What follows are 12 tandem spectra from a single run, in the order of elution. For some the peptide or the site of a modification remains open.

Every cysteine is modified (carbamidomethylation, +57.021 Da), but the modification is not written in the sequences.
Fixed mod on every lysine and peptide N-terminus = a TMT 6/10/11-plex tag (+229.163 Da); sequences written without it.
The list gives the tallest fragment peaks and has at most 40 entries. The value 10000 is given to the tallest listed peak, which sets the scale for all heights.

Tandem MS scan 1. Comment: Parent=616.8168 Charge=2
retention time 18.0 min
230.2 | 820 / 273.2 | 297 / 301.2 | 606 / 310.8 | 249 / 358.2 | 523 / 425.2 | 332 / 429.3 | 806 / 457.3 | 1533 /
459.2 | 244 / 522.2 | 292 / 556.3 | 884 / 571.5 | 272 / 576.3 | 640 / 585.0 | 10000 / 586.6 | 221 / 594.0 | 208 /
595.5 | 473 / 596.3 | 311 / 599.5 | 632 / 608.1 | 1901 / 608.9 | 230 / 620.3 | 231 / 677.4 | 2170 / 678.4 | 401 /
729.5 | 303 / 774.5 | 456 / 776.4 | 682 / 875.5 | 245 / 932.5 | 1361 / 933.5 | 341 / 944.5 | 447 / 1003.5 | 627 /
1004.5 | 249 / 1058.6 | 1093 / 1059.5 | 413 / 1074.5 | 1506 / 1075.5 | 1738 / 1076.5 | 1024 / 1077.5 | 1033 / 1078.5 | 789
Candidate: no confident match

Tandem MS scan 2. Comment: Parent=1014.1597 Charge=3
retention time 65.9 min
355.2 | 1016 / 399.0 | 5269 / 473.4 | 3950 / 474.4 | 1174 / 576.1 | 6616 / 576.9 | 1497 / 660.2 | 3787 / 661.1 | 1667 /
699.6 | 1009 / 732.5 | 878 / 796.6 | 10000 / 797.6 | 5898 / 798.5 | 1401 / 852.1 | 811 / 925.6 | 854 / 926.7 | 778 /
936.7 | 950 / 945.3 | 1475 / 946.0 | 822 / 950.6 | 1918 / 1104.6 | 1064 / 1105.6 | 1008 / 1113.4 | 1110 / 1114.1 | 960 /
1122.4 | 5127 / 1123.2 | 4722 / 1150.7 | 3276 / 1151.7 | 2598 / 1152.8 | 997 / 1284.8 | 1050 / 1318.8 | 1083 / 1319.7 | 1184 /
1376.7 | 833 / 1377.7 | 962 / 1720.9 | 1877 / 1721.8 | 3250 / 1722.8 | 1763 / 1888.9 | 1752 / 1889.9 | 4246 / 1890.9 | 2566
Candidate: SSQEAGGEEGSGATDQPAPQEPPEPK via the M+2 peak - 0.90
Formula: C121[13C]8H202N32[15N]2O50
Peak labels: {"796.6": "y5", "576.1": "y8^2+", "797.6": "y5 isotope", "399.0": "y5^2+", "1122.4": "b21^2+", "473.4": "y2", "660.2": "y10^2+", "1150.7": "y8", "1151.7": "y8 isotope", "1720.9": "b16", "1888.9": "b18", "945.3": "b18^2+", "474.4": "y2 isotope", "1318.8": "y10", "1104.6": "b9", "699.6": "y4", "732.5": "b5", "925.6": "y6", "1376.7": "b13", "852.1": "b16-H2O^2+"}

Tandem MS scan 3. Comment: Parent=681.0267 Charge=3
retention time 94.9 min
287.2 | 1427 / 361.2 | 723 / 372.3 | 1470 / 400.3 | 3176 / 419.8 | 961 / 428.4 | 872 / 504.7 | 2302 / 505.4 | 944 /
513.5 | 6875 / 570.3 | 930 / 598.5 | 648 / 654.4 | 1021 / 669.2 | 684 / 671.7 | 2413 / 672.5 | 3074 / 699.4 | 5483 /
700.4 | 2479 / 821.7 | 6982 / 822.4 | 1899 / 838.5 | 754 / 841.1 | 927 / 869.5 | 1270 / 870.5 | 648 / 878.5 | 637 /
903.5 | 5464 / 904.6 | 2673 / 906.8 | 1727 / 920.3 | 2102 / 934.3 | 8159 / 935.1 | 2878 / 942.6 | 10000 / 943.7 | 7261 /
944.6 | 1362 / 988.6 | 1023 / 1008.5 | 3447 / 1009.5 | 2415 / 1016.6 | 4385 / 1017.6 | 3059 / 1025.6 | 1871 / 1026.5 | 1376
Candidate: GLP[Oxidation]GEFGLP[Oxidation]GPAGP[Oxidation]RGER - 0.55 or GLP[Oxidation]GEFGLP[Oxidation]GP[Oxidation]AGPRGER - 0.15
Same sequence; the site is what is uncertain.
Peak labels for the first candidate: {"934.3": "b17^2+", "821.7": "y16^2+", "513.5": "y10^2+", "699.4": "b5", "903.5": "b7", "1016.6": "b8", "400.3": "b2", "1017.6": "b8 isotope", "904.6": "b7 isotope", "700.4": "b5 isotope", "671.7": "y13^2+", "1025.6": "y10", "372.3": "a2", "287.2": "b1", "1026.5": "y10 isotope", "869.5": "b16^2+", "988.6": "a8", "570.3": "b4", "841.1": "b15^2+", "428.4": "y8^2+", "838.5": "y8-NH3", "361.2": "y3", "598.5": "y12^2+"}

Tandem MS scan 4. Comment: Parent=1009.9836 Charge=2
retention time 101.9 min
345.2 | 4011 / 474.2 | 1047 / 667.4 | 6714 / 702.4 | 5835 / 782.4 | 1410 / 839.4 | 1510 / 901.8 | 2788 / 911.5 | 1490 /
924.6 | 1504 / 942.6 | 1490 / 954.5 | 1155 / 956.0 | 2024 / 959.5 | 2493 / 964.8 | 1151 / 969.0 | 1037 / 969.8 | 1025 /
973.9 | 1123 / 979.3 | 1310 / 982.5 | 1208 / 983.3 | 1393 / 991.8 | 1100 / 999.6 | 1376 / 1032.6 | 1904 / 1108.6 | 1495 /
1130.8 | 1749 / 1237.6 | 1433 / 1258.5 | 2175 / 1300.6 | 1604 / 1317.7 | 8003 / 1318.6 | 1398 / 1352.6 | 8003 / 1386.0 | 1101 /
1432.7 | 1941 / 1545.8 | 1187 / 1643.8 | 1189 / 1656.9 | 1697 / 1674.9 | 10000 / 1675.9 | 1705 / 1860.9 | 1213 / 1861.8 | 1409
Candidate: N[Deamidated]EIDNYEEDYQK - 0.98
Formula: C82[13C]8H133N17[15N]2O33; Mass error: +0.2 ppm; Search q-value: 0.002
Peak labels: {"1674.9": "y11", "1317.7": "y8", "1352.6": "b9", "667.4": "y3", "702.4": "b4", "345.2": "b1", "1432.7": "y9", "1675.9": "y11 isotope", "1656.9": "y11-H2O", "1300.6": "y8-NH3", "1108.6": "b7", "911.5": "y5", "1237.6": "b8", "782.4": "y4", "1318.6": "y8 isotope", "1643.8": "b11", "1545.8": "y10", "474.2": "b2"}

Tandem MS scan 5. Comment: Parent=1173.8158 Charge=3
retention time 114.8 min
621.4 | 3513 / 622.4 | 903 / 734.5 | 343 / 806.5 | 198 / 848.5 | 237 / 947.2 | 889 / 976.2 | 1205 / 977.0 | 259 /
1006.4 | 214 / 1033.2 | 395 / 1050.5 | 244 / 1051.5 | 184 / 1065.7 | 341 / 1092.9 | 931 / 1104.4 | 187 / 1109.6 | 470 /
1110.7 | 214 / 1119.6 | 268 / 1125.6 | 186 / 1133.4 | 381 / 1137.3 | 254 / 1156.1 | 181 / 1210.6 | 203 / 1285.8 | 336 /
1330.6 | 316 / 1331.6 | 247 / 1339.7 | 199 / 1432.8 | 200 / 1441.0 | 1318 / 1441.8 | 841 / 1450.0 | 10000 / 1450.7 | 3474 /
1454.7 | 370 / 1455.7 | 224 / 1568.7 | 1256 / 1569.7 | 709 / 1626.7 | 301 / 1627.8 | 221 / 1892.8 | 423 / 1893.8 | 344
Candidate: SCTDIDECEDNPNICDGGQCTNIPGEYR via the M+1 peak - 0.30 or SCTDIDECEDN[Deamidated]PNICDGGQCTNIPGEYR - 0.30 or SCTDIDECEDNPN[Deamidated]ICDGGQCTNIPGEYR - 0.15 or SCTDIDECEDNPNICDGGQ[Deamidated]CTNIPGEYR - 0.10
Peak labels for the first candidate: {"1450.0": "b23^2+", "621.4": "y5", "1441.0": "b23-H2O^2+", "1568.7": "b11", "976.2": "y17^2+", "622.4": "y5 isotope", "947.2": "b14^2+", "1569.7": "b11 isotope", "1109.6": "y9", "1892.8": "b14", "1033.2": "y18^2+", "1454.7": "b10", "1893.8": "b14 isotope", "734.5": "y6", "1285.8": "b20^2+", "1626.7": "y14", "1050.5": "b7", "848.5": "y7", "1455.7": "b10 isotope", "1627.8": "y14 isotope", "1110.7": "y9 isotope", "1210.6": "b8", "1339.7": "b9", "806.5": "b5", "1051.5": "b7 isotope"}

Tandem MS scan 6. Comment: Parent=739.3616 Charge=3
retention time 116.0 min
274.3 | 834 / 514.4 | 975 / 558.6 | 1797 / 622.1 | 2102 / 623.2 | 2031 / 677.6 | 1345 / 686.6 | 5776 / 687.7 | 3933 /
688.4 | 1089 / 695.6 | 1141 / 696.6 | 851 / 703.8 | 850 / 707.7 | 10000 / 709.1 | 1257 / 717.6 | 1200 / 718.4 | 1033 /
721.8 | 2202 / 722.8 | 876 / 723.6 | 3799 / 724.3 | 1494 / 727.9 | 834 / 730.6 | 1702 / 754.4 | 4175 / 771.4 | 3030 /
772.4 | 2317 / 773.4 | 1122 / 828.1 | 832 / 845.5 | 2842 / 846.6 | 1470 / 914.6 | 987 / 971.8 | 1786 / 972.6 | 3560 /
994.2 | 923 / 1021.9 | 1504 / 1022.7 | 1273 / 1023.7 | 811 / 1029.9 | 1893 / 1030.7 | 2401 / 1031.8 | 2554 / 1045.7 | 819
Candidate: ESIQ[Deamidated]EDLAEEAPCPQGGR - 0.30 or ESIQEDLAEEAPCPQGGR via the M+1 peak - 0.10
A deamidated peptide is hard to tell from a heavier isotope of the unmodified one.
Peak labels for the first candidate: {"754.4": "y7-NH3", "723.6": "b11^2+", "771.4": "y7", "1021.9": "b17^2+", "688.4": "b4", "514.4": "y5", "1045.7": "b7"}

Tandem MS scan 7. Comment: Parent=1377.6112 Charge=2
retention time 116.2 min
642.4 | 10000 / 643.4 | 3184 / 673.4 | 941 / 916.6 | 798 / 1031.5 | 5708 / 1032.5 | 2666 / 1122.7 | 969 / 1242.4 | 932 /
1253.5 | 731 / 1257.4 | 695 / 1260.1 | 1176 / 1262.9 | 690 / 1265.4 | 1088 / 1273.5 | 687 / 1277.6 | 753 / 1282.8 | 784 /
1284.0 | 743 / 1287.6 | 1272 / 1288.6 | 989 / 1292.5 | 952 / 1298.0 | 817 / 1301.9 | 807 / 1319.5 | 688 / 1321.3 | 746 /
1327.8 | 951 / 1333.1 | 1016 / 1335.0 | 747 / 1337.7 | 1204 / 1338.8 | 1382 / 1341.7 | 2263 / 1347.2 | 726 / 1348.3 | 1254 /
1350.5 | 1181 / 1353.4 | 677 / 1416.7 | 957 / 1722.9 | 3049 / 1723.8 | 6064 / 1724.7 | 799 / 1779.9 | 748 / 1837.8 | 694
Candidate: DQAENEDGAQENTFSMDPQLER via the M+1 peak - 0.90
Formula: C109[13C]4H174N31[15N]O46S; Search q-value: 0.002
Peak labels: {"642.4": "y5", "1031.5": "b7", "643.4": "y5 isotope", "1722.9": "y15", "1032.5": "b7 isotope", "1287.6": "b10", "1337.7": "y11", "1288.6": "b10 isotope", "1122.7": "y9", "1416.7": "b11", "673.4": "b4", "916.6": "b6", "1319.5": "y11-H2O"}

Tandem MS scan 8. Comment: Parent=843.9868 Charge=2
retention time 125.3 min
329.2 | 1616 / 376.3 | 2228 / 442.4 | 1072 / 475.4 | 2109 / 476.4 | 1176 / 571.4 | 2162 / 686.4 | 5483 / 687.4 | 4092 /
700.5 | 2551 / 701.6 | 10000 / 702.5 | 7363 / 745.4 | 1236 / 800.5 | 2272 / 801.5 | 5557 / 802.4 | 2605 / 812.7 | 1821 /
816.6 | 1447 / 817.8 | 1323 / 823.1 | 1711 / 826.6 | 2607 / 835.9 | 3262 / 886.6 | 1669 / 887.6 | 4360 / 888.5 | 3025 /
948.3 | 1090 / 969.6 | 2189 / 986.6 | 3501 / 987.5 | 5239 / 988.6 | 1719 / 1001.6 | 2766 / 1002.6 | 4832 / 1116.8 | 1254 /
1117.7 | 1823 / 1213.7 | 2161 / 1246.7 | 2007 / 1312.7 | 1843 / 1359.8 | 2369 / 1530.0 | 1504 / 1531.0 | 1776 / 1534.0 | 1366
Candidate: VLEDN[Deamidated]SVPQVK - 0.90 or VLEDNSVPQ[Deamidated]VK - 0.05
Same sequence; the site is what is uncertain.
Formula: C69[13C]8H129N15[15N]2O24; Mass error: -0.9 ppm
Peak labels for the first candidate: {"801.5": "b5", "686.4": "b4", "987.5": "b7", "835.9": "parent-NH3^2+", "1001.6": "y7", "802.4": "b5 isotope", "700.5": "y4", "376.3": "y1", "969.6": "b7-H2O", "571.4": "b3", "475.4": "y2", "988.6": "b7 isotope", "886.6": "y6", "329.2": "b1", "1116.8": "y8", "442.4": "b2"}

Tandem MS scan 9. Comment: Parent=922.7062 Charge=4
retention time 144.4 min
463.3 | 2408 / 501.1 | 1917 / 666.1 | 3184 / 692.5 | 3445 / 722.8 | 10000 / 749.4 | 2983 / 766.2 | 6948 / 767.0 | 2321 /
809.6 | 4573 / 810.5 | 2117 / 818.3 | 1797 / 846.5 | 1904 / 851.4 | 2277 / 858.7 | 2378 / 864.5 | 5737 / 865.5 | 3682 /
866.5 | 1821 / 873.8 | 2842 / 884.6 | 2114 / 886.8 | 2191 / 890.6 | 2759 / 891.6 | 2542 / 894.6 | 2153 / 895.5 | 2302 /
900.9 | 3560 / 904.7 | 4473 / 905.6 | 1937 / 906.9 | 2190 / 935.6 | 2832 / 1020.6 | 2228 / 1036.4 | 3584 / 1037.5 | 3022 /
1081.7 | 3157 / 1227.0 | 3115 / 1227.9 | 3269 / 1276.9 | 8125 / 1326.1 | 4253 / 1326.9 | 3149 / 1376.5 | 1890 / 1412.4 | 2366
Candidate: RGSDELLSGSVLSSPNSNMSGM[Oxidation]VVTAN[Deamidated]GNDSK via the M+2 peak - 0.75
Peak labels: {"722.8": "b12^2+", "766.2": "b13^2+", "864.5": "y6", "809.6": "b14^2+", "1326.1": "b24^2+", "865.5": "y6 isotope", "1036.4": "y8", "692.5": "y4", "1227.9": "y22^2+", "666.1": "b11^2+", "1227.0": "b22^2+", "749.4": "y5", "935.6": "y7", "463.3": "y2", "501.1": "b7^2+", "846.5": "y6-H2O", "1376.5": "b25^2+"}

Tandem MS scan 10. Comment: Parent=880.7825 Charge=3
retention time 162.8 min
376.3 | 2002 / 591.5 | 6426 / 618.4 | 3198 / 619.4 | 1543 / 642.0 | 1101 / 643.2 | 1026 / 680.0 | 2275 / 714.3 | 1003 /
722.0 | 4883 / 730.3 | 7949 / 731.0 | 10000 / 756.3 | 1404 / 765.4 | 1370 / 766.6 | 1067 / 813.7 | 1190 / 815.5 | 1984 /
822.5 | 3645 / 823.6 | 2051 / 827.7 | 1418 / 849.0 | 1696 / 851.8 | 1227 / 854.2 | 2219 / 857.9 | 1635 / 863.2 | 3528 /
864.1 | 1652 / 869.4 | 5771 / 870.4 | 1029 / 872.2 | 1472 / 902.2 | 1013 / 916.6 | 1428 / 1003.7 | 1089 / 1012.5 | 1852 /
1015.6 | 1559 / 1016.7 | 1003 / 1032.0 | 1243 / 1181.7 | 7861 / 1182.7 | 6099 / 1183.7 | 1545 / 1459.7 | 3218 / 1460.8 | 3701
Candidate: IGGDAATTVNNN[Deamidated]TPDFGFGGQK - 0.40 or IGGDAATTVNN[Deamidated]NTPDFGFGGQK - 0.35 or IGGDAATTVN[Deamidated]NNTPDFGFGGQK - 0.20
Same sequence; the site is what is uncertain.
Peak labels for the first candidate: {"730.3": "b13^2+", "1181.7": "y9", "591.5": "y9^2+", "1182.7": "y9 isotope", "822.5": "y6", "863.2": "y14^2+", "1459.7": "b13", "618.4": "y4", "680.0": "b12^2+", "823.6": "y6 isotope", "376.3": "y1", "815.5": "b7", "1012.5": "b18^2+", "1015.6": "b9", "619.4": "y4 isotope", "916.6": "b8", "827.7": "b15-H2O^2+", "756.3": "y12^2+", "765.4": "y5", "1032.0": "b19-H2O^2+ or b19-NH3^2+", "813.7": "y13^2+", "642.0": "y10^2+", "714.3": "b6", "1016.7": "b9 isotope"}

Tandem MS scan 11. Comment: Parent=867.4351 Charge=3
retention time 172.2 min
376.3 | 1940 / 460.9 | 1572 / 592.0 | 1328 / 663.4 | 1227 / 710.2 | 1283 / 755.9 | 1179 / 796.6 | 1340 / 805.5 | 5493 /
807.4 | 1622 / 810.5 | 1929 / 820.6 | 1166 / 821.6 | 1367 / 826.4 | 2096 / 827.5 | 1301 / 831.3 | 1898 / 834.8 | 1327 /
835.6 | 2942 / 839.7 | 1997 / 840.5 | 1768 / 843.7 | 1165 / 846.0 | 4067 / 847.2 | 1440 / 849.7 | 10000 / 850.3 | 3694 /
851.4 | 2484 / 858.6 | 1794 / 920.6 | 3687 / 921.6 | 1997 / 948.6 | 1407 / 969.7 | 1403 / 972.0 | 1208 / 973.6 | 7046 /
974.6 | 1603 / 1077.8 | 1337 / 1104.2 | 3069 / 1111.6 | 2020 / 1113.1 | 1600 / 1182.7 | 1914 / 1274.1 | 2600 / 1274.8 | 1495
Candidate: IVDNGYGYASN[Deamidated]GSVYFDTAK - 0.80
Peak labels: {"973.6": "y6", "805.5": "b14-H2O^2+", "1104.2": "b19-H2O^2+", "1111.6": "b8", "376.3": "y1", "810.5": "y5", "1182.7": "b9", "974.6": "y6 isotope", "1113.1": "b19^2+", "948.6": "b7", "969.7": "b16^2+", "1077.8": "b18^2+", "592.0": "b9^2+", "710.2": "y11^2+", "663.4": "y4", "755.9": "b13-H2O^2+"}

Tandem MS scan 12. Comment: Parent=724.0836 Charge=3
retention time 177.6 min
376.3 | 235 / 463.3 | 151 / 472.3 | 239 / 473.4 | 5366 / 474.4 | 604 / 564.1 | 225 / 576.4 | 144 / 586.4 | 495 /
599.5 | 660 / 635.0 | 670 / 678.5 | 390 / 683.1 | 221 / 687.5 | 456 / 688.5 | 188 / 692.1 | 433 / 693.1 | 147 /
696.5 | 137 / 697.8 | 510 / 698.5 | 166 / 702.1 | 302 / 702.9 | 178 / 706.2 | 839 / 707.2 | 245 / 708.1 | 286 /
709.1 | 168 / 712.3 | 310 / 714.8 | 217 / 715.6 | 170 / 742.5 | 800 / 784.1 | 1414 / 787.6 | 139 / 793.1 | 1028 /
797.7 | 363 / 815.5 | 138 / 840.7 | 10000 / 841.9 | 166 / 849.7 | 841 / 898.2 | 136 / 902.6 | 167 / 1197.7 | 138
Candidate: LETVDPELAASGATLPK - 0.99
Formula: C91[13C]8H166N20[15N]2O31; Mass error: -0.4 ppm; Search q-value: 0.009
Peak labels: {"840.7": "b15-H2O^2+", "473.4": "y2", "784.1": "b14-H2O^2+", "793.1": "b14^2+", "849.7": "b15^2+", "742.5": "b13^2+", "599.5": "b9^2+", "474.4": "y2 isotope", "586.4": "y3", "687.5": "y4", "678.5": "b11^2+", "472.3": "b2", "376.3": "y1", "564.1": "b8^2+", "688.5": "y4 isotope", "902.6": "y7", "1197.7": "b9"}

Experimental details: Sampled organism(s): Mus musculus. The peptides result from digestion with trypsin. Instrument used: Orbitrap Fusion Lumos. Fragmentation used: CID. Fragments were measured at unit resolution, so match them within 0.5 m/z.